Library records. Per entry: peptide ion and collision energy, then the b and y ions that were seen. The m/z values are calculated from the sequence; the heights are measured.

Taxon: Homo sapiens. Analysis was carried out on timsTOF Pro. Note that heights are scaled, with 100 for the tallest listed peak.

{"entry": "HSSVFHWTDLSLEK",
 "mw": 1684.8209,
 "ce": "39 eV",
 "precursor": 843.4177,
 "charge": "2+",
 "ms2": [[312.130, 87.5, "b3"], [389.239, 53.1, "y3"], [411.199, 18.8, "b4"], [476.271, 100.0, "y4"], [558.267, 71.9, "b5"], [589.356, 56.2, "y5"], [695.326, 17.2, "b6"], [1097.480, 31.2, "b9"], [1275.637, 64.1, "y10"], [1410.680, 79.7, "b12"]]}

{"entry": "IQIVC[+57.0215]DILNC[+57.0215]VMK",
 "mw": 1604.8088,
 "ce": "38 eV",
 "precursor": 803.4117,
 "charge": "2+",
 "ms2": [[242.150, 75.4, "b2"], [278.153, 31.8, "y2"], [355.234, 100.0, "b3"], [377.222, 33.5, "y3"], [454.302, 44.1, "b4"], [537.252, 45.8, "y4"], [614.333, 17.9, "b5"], [651.295, 35.7, "y5"], [729.360, 14.5, "b6"], [764.379, 36.9, "y6"], [842.444, 16.2, "b7"], [877.463, 16.2, "y7"], [955.528, 25.1, "b8"], [992.490, 29.6, "y8"], [1152.521, 24.6, "y9"], [1229.602, 5.6, "b10"], [1251.589, 60.4, "y10"], [1364.673, 33.5, "y11"]]}

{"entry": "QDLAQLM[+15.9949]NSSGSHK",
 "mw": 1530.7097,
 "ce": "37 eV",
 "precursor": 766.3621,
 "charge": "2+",
 "ms2": [[244.093, 83.5, "b2"], [357.177, 100.0, "b3"], [428.225, 74.7, "y4"], [515.257, 62.6, "y5"], [669.357, 29.7, "b6"], [716.332, 45.0, "y7"], [863.368, 28.6, "y8"], [976.452, 59.3, "y9"], [1104.499, 12.1, "b10"], [1104.510, 12.1, "y10"], [1175.547, 11.0, "y11"], [1288.631, 59.3, "y12"]]}

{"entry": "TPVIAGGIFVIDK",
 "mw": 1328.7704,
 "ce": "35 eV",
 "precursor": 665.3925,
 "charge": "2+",
 "ms2": [[298.176, 51.0, "b3"], [375.224, 100.0, "y3"], [411.260, 71.9, "b4"], [474.292, 56.2, "y4"], [621.361, 25.0, "y5"], [848.488, 55.2, "y8"], [919.525, 13.5, "y9"], [1032.609, 10.4, "y10"]]}

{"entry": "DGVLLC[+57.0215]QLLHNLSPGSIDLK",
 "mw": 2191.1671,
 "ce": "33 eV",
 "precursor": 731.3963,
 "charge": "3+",
 "ms2": [[260.197, 44.0, "y2"], [272.124, 54.6, "b3"], [365.211, 56.0, "y7(2+)"], [375.224, 32.6, "y3"], [385.208, 44.7, "b4"], [408.727, 48.9, "y8(2+)"], [488.308, 41.1, "y4"], [498.292, 33.3, "b5"], [575.308, 57.5, "b10(2+)"], [575.340, 32.6, "y5"], [632.329, 36.9, "b11(2+)"], [632.361, 66.0, "y6"], [647.362, 66.0, "y12(2+)"], [658.323, 17.7, "b6"], [703.904, 56.0, "y13(2+)"], [729.414, 97.9, "y7"], [786.381, 42.6, "b7"], [816.446, 36.2, "y8"], [847.948, 59.6, "y15(2+)"], [904.490, 100.0, "y16(2+)"], [929.530, 19.9, "y9"], [961.032, 31.2, "y17(2+)"], [1043.573, 41.1, "y10"], [1149.609, 32.6, "b10"], [1180.632, 18.4, "y11"], [1263.651, 31.2, "b11"]]}

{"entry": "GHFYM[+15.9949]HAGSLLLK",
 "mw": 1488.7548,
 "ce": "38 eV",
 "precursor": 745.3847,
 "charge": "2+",
 "ms2": [[195.088, 72.7, "b2"], [260.197, 98.9, "y2"], [342.156, 100.0, "b3"], [373.281, 70.5, "y3"], [486.365, 53.4, "y4"], [505.219, 50.0, "b4"], [573.397, 55.7, "y5"], [630.419, 28.4, "y6"], [652.255, 47.7, "b5"], [701.456, 36.4, "y7"], [838.515, 50.0, "y8"], [860.351, 29.5, "b7"], [917.372, 38.6, "b8"], [985.550, 51.1, "y9"], [1117.488, 29.5, "b10"], [1230.572, 50.0, "b11"], [1343.656, 62.5, "b12"]]}

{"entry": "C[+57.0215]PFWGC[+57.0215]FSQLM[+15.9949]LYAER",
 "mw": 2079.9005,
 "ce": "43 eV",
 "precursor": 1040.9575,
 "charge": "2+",
 "ms2": [[304.162, 100.0, "y2"], [375.199, 54.6, "y3"], [405.159, 68.5, "b3"], [538.262, 43.5, "y4"], [591.238, 45.4, "b4"], [648.260, 29.6, "b5"], [651.346, 57.4, "y5"], [798.381, 34.3, "y6"], [808.291, 22.2, "b6"], [1039.524, 49.1, "y8"], [1042.391, 29.6, "b8"], [1126.556, 10.2, "y9"], [1676.756, 46.3, "y13"]]}

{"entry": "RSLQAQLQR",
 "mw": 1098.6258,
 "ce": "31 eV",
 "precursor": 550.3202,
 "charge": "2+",
 "ms2": [[303.178, 26.1, "y2"], [357.224, 47.8, "b3"], [416.262, 36.6, "y3"], [485.283, 30.6, "b4"], [544.320, 75.4, "y4"], [556.320, 67.9, "b5"], [615.357, 100.0, "y5"], [684.379, 60.4, "b6"], [743.416, 15.7, "y6"], [797.463, 76.1, "b7"], [856.500, 42.5, "y7"], [925.521, 38.1, "b8"], [943.532, 38.8, "y8"]]}

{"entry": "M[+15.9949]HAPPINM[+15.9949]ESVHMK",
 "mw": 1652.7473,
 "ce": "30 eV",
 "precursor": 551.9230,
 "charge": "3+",
 "ms2": [[227.099, 7.4, "b4(2+)"], [278.153, 17.6, "y2"], [285.102, 100.0, "b2"], [356.139, 90.5, "b3"], [415.212, 41.2, "y3"], [453.191, 15.5, "b4"], [514.281, 50.7, "y4"], [550.244, 40.6, "b5"], [552.762, 55.4, "y9(2+)"], [601.313, 35.8, "y5"], [663.328, 48.0, "b6"], [730.355, 43.2, "y6"], [777.371, 42.6, "b7"], [877.391, 14.9, "y7"], [991.434, 31.1, "y8"]]}

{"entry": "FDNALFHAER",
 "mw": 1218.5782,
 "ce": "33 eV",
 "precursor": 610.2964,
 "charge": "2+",
 "ms2": [[263.103, 58.5, "b2"], [375.199, 24.5, "y3"], [377.146, 50.0, "b3"], [448.183, 100.0, "b4"], [512.258, 75.5, "y4"], [659.326, 34.9, "y5"], [772.410, 38.7, "y6"], [843.447, 9.4, "y7"], [845.394, 37.7, "b7"], [957.490, 43.4, "y8"]]}

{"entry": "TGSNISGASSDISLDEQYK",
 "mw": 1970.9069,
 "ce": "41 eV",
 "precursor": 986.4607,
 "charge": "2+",
 "ms2": [[310.176, 39.8, "y2"], [360.151, 54.6, "b4"], [438.235, 90.7, "y3"], [473.235, 100.0, "b5"], [560.267, 91.7, "b6"], [567.277, 61.1, "y4"], [617.289, 47.2, "b7"], [682.304, 82.4, "y5"], [688.326, 100.0, "b8"], [775.358, 26.9, "b9"], [795.388, 9.3, "y6"], [862.390, 33.3, "b10"], [882.420, 87.1, "y7"], [977.417, 38.9, "b11"], [995.504, 35.2, "y8"], [1090.501, 38.0, "b12"], [1110.531, 29.6, "y9"], [1177.533, 10.2, "b13"], [1197.563, 22.2, "y10"], [1284.595, 10.2, "y11"], [1355.633, 13.0, "y12"], [1412.654, 38.0, "y13"], [1499.686, 13.0, "y14"]]}